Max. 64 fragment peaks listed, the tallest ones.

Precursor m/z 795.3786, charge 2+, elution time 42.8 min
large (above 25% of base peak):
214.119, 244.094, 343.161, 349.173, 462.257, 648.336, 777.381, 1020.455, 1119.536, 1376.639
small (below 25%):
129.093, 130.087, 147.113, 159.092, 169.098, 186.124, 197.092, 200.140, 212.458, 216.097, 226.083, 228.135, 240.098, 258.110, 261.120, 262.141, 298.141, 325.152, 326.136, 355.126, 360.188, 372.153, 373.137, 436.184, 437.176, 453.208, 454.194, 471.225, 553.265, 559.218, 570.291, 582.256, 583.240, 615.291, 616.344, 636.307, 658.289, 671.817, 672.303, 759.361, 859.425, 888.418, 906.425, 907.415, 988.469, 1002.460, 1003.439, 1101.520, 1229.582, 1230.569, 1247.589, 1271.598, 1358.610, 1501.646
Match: VNEQVNEEWISDK (prob. 0.99)
PTMs: none | Calculated mass: 1588.7369 Da | Share of listed intensity explained: 85% | Backbone bonds with an ion: 11 of 12 | Source protein: NADH-quinone oxidoreductase (nuoG, Q57DU5) | Neutral mass: 1588.743 Da
Ion assignments:
- y8, 1020.455
- y3, 349.173
- y9, 1119.536
- b2, 214.119
- b3, 343.161
- y5, 648.336
- y4, 462.257
- y11, 1376.639
- int. NE, 244.094
- y6, 777.381
- y7, 906.425
- b4, 471.225
- b2-NH3, 197.092
- y10, 1247.589
- int. NEQ, 372.153
- y10-NH3, 1230.569
- b4-NH3, 454.194
- int. EQ, 258.110
- int. EQ-H2O, 240.098
- int. NEEW, 559.218
- int. NEE, 373.137
- y2, 262.141
- y8-NH3, 1003.439
- y1, 147.113
- b3-NH3, 326.136
- int. NE-H2O, 226.083
- y6-H2O, 759.361
- y7-H2O, 888.418
- b5-NH3, 553.265
- a2, 186.124
- b3-H2O, 325.152
- int. NEE-H2O, 355.126
- Imm-W, 159.092
- int. QV, 228.135
- int. NE-CO, 216.097
- int. QV-CO, 200.140
- y10-H2O, 1229.582
- y10-H2O²⁺, 615.291
- b4-H2O, 453.208
- b5, 570.291
- y1-NH3, 130.087
- y8-H2O, 1002.460
- y11-H2O, 1358.610
- y9-H2O, 1101.520
Apparently also in the isolation window: FTAPWENEPTDRK (2+, m/z 795.88): y5 616.344, y7 859.425, y8 988.469, y10 1271.598

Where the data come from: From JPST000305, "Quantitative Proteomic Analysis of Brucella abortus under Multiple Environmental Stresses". Organism of origin: Brucella abortus. Brucella abortus was exposed for 3 h to seven single stresses (serum, nutrient starvation, acid/heat/salt/osmotic, peroxide/nitric oxide, oxygen deficiency, iron limitation, polymyxin B) and a combined multi-stress, then compared with a control grown in tryptic soy broth. Label-free proteomics quantified the proteome changes, with two biological and two technical replicates per condition. Recorded for this sample: strain: 104-M; material: cells. Digestion: trypsin. The spectra were recorded on Q Exactive.